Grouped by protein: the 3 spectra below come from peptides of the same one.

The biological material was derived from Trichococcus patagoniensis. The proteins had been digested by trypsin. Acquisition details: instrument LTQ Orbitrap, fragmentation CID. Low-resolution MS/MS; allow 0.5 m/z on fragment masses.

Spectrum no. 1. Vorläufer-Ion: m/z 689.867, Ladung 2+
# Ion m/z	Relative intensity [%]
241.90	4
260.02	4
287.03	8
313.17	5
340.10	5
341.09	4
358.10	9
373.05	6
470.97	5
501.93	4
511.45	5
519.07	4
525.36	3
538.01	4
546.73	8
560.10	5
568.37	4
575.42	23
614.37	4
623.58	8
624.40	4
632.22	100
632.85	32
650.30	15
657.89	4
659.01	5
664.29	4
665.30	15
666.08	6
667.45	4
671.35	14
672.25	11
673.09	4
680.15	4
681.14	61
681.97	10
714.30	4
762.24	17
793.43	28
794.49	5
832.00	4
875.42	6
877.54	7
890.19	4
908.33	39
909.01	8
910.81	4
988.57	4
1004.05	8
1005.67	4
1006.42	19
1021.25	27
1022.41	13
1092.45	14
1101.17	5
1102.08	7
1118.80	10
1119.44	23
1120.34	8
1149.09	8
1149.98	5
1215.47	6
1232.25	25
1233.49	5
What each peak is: 260.02 y2+; 373.05 y3+; 665.30 y5+; 793.43 y6+; 908.33 y7+; 1021.25 y8+; 511.45 y8++; 1092.45 y9+; 546.73 y9++; 575.42 y10++; 632.22 y11++; 287.03 b3+; 358.10 b4+; 470.97 b5+; 714.30 b7+; 1006.42 b9+; 1119.44 b10+; 340.10 b4-H2O+; 1215.47 b11-NH3+; 681.14 prec-H2O++; 794.49 y6+ iso1; 1022.41 y8+ iso1; 1120.34 b10+ iso1
Proposed peptide: DNGALDKYEIIK, secure

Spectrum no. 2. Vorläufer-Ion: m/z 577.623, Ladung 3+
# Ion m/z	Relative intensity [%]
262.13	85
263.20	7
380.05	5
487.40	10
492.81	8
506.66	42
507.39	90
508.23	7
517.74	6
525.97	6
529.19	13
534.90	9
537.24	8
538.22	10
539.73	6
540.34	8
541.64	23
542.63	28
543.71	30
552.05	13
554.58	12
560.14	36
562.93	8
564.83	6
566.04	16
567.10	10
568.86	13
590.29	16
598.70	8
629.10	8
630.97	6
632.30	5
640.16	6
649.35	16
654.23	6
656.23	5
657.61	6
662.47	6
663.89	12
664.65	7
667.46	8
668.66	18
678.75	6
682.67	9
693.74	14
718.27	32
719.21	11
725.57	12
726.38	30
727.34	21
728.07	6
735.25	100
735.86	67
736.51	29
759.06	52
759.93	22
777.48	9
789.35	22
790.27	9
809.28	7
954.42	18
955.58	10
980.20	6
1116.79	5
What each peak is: 262.13 y2+; 649.35 y6+; 777.48 y7+; 507.39 y9++; 564.83 y10++; 629.10 y11++; 693.74 y12++; 759.06 y13++; 809.28 y14++; 718.27 b6+; 954.42 b8+; 541.64 b9++; 598.70 b10++; 735.25 b13++; 632.30 y6-NH3+; 726.38 b13-H2O++; 719.21 b6+ iso1; 955.58 b8+ iso1
Proposed peptide: LTMEKDVHKNASDSR, secure

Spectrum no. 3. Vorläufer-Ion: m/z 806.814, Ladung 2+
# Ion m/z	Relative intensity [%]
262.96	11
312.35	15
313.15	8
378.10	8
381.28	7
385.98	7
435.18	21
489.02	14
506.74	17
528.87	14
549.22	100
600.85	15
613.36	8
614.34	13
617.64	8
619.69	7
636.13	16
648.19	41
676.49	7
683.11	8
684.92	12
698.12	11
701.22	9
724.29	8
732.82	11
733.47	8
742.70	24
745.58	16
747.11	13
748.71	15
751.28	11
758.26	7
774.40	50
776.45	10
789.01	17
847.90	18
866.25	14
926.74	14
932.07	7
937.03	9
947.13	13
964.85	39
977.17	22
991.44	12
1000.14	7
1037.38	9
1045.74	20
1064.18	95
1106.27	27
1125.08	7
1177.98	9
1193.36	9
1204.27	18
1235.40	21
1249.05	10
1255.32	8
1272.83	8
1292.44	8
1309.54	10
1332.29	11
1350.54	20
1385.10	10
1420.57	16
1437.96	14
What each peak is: 435.18 y3+; 549.22 y4+; 648.19 y5+; 747.11 y6+; 977.17 y8+; 1106.27 y9+; 1235.40 y10+; 1350.54 y11+; 262.96 b2+; 378.10 b3+; 636.13 b5+; 751.28 b6+; 866.25 b7+; 964.85 b8+; 1064.18 b9+; 1309.54 b11+; 489.02 b4-H2O+; 947.13 b8-H2O+; 1292.44 b11-NH3+
Proposed peptide: DM[Oxidation]DEEDDVVNMER, secure

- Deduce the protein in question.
  DNA-directed RNA polymerase subunit beta (rpoB, A0A2T5IJE2).

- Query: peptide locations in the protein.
  LTMEKDVHKNASDSR (219-233), DNGALDKYEIIK (699-710), DMDEEDDVVNMER (1152-1164).

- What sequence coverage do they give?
  Residues covered: 40; residues in the protein: 1175; coverage: 3%.